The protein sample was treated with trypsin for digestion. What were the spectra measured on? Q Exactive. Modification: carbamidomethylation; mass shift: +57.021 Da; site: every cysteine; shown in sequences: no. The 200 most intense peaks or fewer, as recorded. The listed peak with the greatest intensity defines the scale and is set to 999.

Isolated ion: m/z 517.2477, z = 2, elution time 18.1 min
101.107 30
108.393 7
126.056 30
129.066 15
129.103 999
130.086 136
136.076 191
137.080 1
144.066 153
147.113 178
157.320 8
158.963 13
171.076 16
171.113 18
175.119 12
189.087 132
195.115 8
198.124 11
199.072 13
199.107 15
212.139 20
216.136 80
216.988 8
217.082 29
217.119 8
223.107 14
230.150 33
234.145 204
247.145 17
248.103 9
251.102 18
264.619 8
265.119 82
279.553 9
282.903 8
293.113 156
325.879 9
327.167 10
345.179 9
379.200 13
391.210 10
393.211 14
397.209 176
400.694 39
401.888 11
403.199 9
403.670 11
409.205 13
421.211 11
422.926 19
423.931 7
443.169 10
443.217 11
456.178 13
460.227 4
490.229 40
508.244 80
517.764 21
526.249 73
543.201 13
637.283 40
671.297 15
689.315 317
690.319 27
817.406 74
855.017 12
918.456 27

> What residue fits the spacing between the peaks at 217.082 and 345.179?
With a residue mass of 128.095, lysine (K) matches the gap of 128.097.

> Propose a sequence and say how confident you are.
DTKYEYSK
Estimated confidence: high, 99%

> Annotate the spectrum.
mz,ion
101.107,imm. K
129.103,y1-H2O+
130.086,y1-NH3+
136.076,imm. Y
137.080,imm. Y 13C
147.113,y1+
189.087,a2+
199.072,b2-H2O+
212.139,int. TK-H2O
216.136,y2-H2O+
217.082,b2+
217.119,y2-NH3+
223.107,int. YS-CO
230.150,int. TK
234.145,y2+
251.102,int. YS
265.119,int. YE-CO
293.113,int. YE
327.167,b3-H2O+
345.179,b3+
379.200,y3-H2O+
393.211,int. TKY
397.209,y3+
400.694,y6-NH3++
403.199,int. KYE-H2O
409.205,y6++
421.211,int. KYE
456.178,int. YEY
490.229,b4-H2O+
508.244,b4+
526.249,y4+
637.283,b5+
671.297,y5-H2O+
689.315,y5+
690.319,y5+ 13C
817.406,y6+
918.456,y7+

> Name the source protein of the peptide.
Outer membrane lipoprotein-sorting protein (FUT82_07070, A0AAE6ITR9, Treponema phagedenis), residues 167 to 174 (not unique: other genes encoding it, 1).

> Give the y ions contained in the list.
y1, y2, y3, y4, y5, y6 and y7.

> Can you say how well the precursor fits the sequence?
The theoretical m/z is 517.2455, which gives an error of +4.3 ppm.